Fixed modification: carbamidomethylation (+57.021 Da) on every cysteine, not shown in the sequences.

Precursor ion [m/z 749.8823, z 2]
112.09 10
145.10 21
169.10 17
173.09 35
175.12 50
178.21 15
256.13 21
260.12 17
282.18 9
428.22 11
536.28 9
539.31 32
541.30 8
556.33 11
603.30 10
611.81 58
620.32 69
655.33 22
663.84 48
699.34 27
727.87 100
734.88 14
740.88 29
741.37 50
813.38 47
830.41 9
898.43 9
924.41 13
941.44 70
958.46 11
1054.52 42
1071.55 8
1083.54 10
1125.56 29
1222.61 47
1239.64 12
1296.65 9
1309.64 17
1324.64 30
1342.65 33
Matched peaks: 175.12 -> y1 +R, 556.33 -> y4 +PQR, 830.41 -> y6 +NC, 958.46 -> y7 +Q, 1071.55 -> y8 +L, 536.28 -> y8 2+, 1239.64 -> y10 +PA, 620.32 -> y10 2+, 663.84 -> y11 2+ +S, 173.09 -> b2 +TA, 260.12 -> b3 +S, 428.22 -> b5 +PA, 541.30 -> b6 +L, 1324.64 -> b12, 539.31 -> y4-NH3, 813.38 -> y6-NH3, 941.44 -> y7-NH3, 1054.52 -> y8-NH3, 1125.56 -> y9-NH3, 1222.61 -> y10-NH3, 611.81 -> y10-NH3 2+, 1309.64 -> y11-NH3, 655.33 -> y11-NH3 2+, 145.10 -> a2, 1296.65 -> a12, 740.88 -> precursor-H2O 2+, 741.37 -> precursor-NH3 2+, 169.10 -> internal PA, 256.13 -> internal ASP, 282.18 -> internal PAL, 112.09 -> imm. R-NH3
Peptide call: TASPALQNCPQRR
How sure: high
Other contenders: n/a
Bonds covered: 7 of 12

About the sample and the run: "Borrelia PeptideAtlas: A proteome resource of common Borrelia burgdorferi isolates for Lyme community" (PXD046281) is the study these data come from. The sample originates from Borreliella burgdorferi. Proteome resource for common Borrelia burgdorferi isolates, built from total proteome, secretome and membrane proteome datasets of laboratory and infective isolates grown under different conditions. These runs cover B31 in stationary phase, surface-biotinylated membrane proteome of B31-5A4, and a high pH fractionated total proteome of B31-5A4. Sample conditions: run type: fraction series; strain: B31-5A4; extract: total proteome, high pH reversed-phase fractionation; fraction: fraction 13.